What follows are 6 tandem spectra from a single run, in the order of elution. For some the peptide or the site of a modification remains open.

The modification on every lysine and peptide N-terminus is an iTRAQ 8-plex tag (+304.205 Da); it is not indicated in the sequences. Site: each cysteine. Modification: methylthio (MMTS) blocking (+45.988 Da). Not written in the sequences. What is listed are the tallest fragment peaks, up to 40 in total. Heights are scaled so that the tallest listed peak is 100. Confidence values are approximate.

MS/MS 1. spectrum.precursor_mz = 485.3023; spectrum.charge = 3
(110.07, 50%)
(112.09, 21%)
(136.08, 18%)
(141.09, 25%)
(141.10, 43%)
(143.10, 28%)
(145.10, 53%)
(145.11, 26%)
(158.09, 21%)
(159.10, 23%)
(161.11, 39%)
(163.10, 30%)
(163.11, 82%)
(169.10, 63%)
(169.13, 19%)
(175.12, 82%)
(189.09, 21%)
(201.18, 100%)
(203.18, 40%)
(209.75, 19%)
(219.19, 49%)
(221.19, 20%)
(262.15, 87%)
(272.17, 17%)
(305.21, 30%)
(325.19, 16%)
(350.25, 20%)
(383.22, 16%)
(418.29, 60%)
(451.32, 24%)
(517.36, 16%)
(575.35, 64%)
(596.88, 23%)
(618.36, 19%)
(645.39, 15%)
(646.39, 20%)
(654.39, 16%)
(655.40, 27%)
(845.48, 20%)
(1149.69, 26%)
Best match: LVNKESR (fairly confident)
Formula: C49[13C]14H112N18[15N]2O18
Order not shown by the fragments: N3-E5
Labelled peaks: 175.12 y1 | 262.15 y2 | 418.29 b1 | 517.36 b2 | 596.88 b5++ | 158.09 y1-NH3 | 112.09 immonium R-NH3 | 305.21 intact tag

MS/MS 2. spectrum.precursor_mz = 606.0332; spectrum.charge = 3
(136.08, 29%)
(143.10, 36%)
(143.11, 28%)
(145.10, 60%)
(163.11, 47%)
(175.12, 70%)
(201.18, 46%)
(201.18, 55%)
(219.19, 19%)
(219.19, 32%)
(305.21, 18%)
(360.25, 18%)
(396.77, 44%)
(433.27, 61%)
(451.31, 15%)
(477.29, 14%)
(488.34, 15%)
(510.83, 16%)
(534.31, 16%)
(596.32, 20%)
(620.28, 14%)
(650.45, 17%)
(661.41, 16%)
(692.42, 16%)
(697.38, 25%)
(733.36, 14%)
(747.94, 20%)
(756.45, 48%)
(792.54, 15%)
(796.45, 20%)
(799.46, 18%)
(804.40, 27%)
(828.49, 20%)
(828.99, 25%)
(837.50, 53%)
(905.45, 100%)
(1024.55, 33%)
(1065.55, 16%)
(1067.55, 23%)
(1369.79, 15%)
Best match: QYTVVILM(+15.99)PK (tentative)
Labelled peaks: 451.31 y1 | 510.83 y6++ | 692.42 y9++ | 433.27 b1 | 596.32 b2 | 697.38 b3 | 796.45 b4 | 136.08 immonium Y | 305.21 intact tag

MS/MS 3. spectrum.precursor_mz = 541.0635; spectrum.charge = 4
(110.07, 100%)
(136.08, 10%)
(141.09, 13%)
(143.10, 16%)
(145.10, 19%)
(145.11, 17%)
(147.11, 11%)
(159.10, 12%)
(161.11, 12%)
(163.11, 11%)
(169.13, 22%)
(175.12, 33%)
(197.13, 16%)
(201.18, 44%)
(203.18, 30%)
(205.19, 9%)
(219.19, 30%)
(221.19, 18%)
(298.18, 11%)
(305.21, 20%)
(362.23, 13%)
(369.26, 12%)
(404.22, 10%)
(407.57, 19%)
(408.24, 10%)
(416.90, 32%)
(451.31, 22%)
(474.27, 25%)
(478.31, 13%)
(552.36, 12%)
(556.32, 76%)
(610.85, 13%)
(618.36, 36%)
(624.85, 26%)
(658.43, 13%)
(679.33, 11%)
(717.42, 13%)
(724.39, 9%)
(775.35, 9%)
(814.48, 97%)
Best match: GMGEKHVPVTIAGTR (confident)
Formula: C80[13C]14H161N27[15N]2O26S
Order not shown by the fragments: M2-E4, T10-I11, A12-T14
Labelled peaks: 175.12 y1 | 404.22 y4 | 618.36 y6 | 717.42 y7 | 814.48 y8 | 362.23 b1 | 679.33 b4 | 556.32 b5++ | 624.85 b6++ | 416.90 b6+++ | 169.13 VP-CO internal | 197.13 VP internal | 298.18 PVT internal | 110.07 immonium H | 305.21 intact tag

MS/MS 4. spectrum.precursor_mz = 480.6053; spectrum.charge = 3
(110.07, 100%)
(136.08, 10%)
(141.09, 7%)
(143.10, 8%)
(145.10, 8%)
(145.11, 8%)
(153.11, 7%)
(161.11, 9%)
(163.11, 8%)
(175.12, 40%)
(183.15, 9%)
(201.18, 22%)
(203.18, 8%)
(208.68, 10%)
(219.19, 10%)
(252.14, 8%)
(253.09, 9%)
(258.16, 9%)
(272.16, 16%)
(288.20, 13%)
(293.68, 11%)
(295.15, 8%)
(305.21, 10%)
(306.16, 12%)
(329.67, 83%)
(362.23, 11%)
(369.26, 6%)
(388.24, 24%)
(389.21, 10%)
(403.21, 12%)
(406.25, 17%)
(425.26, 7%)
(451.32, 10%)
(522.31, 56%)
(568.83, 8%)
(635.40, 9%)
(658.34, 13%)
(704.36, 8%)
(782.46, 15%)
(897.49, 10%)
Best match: THDFLPIHR (confident)
Formula: C59[13C]7H102N19[15N]O16
Order not shown by the fragments: I7-H8
Labelled peaks: 175.12 y1 | 425.26 y3 | 522.31 y4 | 635.40 y5 | 782.46 y6 | 897.49 y7 | 406.25 b1 | 272.16 b2++ | 658.34 b3 | 329.67 b3++ | 403.21 b4++ | 295.15 y2-NH3 | 253.09 HD internal | 110.07 immonium H

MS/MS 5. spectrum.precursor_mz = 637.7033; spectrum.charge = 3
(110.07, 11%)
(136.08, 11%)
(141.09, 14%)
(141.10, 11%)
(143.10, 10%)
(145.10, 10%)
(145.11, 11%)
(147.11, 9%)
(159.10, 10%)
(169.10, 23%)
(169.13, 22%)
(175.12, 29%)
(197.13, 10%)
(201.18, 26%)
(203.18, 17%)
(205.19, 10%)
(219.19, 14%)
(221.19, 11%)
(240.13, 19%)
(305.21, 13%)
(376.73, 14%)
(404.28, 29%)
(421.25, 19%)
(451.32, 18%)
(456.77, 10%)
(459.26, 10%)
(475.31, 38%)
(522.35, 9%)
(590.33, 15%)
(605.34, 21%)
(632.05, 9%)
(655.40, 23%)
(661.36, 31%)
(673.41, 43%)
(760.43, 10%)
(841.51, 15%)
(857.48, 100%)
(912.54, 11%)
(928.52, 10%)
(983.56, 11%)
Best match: VAPTPAAAAPVAAASSVR (confident)
Formula: C77[13C]7H143N24[15N]O25
Protein's organism: Triticum aestivum
Order not shown by the fragments: P3-T4, P5-A6, A13-V17
Labelled peaks: 175.12 y1 | 590.33 y6 | 661.36 y7 | 760.43 y8 | 857.48 y9 | 928.52 y10 | 404.28 b1 | 475.31 b2 | 673.41 b4 | 841.51 b6 | 912.54 b7 | 983.56 b8 | 655.40 b4-H2O | 141.10 AP-CO internal | 169.10 AP internal | 169.13 PV-CO internal | 197.13 PV internal | 240.13 PAA internal | 305.21 intact tag

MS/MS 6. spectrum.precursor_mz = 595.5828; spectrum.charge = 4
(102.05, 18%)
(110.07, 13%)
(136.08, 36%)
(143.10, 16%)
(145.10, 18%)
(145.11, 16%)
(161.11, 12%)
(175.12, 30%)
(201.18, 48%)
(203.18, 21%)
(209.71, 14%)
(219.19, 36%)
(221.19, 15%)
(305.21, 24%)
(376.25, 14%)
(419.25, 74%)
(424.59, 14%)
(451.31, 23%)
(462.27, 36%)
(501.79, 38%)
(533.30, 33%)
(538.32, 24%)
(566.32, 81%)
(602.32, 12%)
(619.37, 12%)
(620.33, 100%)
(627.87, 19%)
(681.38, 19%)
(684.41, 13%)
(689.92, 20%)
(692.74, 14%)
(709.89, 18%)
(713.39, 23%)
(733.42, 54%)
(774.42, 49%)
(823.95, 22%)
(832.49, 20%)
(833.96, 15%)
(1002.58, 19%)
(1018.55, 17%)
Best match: NFFSEKGEVLSATVSR (confident)
Formula: C92[13C]14H171N27[15N]2O32
Order not shown by the fragments: S4-K6, T13-S15
Labelled peaks: 175.12 y1 | 462.27 y4 | 533.30 y5 | 620.33 y6 | 733.42 y7 | 832.49 y8 | 1018.55 y10 | 833.96 y13++ | 419.25 b1 | 566.32 b2 | 713.39 b3 | 681.38 b6++ | 709.89 b7++ | 774.42 b8++ | 823.95 b9++ | 602.32 y6-H2O | 538.32 a2 | 619.37 EKG internal | 102.05 immonium E | 305.21 intact tag

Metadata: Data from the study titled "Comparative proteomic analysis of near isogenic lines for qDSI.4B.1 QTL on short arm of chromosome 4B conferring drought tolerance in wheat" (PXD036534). Sample from Triticum aestivum. Cleaved with trypsin. Instrument | Q Exactive HF.